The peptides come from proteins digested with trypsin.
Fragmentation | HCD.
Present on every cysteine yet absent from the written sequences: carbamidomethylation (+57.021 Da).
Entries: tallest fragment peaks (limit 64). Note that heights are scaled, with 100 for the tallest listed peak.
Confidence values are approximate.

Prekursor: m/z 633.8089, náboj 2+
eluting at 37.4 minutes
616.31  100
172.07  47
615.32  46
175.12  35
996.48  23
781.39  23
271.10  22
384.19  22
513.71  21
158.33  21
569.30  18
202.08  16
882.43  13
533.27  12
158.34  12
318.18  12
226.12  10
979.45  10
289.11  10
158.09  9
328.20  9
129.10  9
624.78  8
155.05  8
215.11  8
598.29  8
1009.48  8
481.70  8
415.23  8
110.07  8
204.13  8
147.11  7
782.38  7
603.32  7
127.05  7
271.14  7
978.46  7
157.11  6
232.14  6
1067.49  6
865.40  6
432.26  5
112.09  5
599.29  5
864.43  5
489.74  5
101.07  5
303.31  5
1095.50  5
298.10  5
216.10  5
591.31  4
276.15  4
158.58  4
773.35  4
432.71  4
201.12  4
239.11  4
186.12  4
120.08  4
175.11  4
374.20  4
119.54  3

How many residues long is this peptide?
The peptide is 12 residues long.

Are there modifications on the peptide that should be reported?
The answer is no.

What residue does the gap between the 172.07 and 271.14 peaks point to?
The residue matching the gap of 99.07 is valine (V), residue mass 99.07.

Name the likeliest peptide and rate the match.
GNVNTFTSQNGK
Reliability: confident

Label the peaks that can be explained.
* 101.07 = immonium Q
* 120.08 = immonium F
* 129.10 = y1-H2O
* 147.11 = y1
* 155.05 = b2-NH3
* 172.07 = b2
* 186.12 = y2-H2O
* 204.13 = y2
* 216.10 = int NT
* 271.14 = b3
* 318.18 = y3
* 432.71 = y8-H2O 2+
* 489.74 = y9-H2O 2+
* 533.27 = y5
* 616.31 = y6-H2O
* 781.39 = y7
* 864.43 = y8-H2O
* 865.40 = y8-NH3
* 882.43 = y8
* 978.46 = y9-H2O
* 979.45 = y9-NH3
* 996.48 = y9

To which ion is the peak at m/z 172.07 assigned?
m/z 172.07 is b2: the first 2 residues (GN), charge 1+.